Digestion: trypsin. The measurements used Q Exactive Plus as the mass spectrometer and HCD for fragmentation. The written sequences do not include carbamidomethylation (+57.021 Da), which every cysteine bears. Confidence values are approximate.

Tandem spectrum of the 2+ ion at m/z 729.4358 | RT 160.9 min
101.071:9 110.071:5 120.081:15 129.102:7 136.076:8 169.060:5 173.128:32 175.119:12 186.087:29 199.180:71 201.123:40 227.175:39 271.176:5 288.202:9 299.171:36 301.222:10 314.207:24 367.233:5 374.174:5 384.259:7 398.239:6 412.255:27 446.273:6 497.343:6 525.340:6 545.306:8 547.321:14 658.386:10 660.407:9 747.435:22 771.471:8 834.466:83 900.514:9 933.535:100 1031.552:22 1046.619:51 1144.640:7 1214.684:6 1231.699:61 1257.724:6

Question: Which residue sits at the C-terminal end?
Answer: Arginine (R)

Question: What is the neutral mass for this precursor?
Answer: 1456.857 Da, calculated as (m/z − 1.00728) × 2.

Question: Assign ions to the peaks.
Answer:
101.071 → imm. Q
173.128 → internal SI-CO
175.119 → y1
186.087 → internal GQ
199.180 → a2
201.123 → internal SI
227.175 → b2
271.176 → y2-NH3
288.202 → y2
299.171 → internal IGQ
384.259 → a4
398.239 → internal GQIV
412.255 → b4
446.273 → y4
497.343 → a5
525.340 → b5
547.321 → y5
660.407 → y6
747.435 → y7
834.466 → y8
933.535 → y9
1046.619 → y10
1231.699 → y12

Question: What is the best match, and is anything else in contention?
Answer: LIGQIVSSITASLR
ID confidence: 0.99

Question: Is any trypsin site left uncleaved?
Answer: Zero.

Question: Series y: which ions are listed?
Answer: y1, y2, y4, y5, y6, y7, y8, y9, y10 and y12.

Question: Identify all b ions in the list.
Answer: b2, b4 and b5.

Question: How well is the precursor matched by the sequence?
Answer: m/z (calc) = 729.4379; error = -2.9 ppm.